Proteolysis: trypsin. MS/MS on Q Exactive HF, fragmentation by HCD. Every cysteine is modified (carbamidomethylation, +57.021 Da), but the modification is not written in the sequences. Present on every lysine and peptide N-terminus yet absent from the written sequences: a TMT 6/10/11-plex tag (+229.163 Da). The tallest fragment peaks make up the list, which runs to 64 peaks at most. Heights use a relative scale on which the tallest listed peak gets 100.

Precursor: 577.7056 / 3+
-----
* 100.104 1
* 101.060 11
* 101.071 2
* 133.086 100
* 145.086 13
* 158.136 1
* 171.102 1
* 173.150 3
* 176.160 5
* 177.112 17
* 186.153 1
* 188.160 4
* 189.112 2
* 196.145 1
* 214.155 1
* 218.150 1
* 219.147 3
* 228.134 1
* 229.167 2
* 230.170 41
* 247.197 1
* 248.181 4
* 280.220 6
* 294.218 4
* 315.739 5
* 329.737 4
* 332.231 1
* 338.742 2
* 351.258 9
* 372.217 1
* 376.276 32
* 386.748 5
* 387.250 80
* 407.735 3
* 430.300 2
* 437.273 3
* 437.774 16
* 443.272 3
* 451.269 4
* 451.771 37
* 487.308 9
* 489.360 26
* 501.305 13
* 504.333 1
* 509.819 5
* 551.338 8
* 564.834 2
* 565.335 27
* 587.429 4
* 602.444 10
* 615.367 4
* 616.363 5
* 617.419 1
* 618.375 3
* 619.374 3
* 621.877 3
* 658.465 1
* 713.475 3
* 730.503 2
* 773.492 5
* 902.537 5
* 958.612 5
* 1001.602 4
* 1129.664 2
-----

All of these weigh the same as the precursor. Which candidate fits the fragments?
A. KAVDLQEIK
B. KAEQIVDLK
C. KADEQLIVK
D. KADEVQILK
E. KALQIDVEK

D, which is KADEVQILK. Ion types: b and y; matched: 7 for A, 7 for B, 11 for C, 18 for D and 5 for E.

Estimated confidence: 99%
Peaks accounted for:
b3 2+	387.250
tag ion	230.170
b4 2+	451.771
y1	376.276
b6 2+	565.335
y2	489.360
b5 2+	501.305
y3	602.444
b4	902.537
b3	773.492
y6	958.612
b1 2+	294.218
b2 2+	329.737
b5	1001.602
b1	587.429
b7 2+	621.877
y4-NH3	713.475
y4	730.503
Q immonium	101.071
b6	1129.664
int VQ	228.134
b2	658.465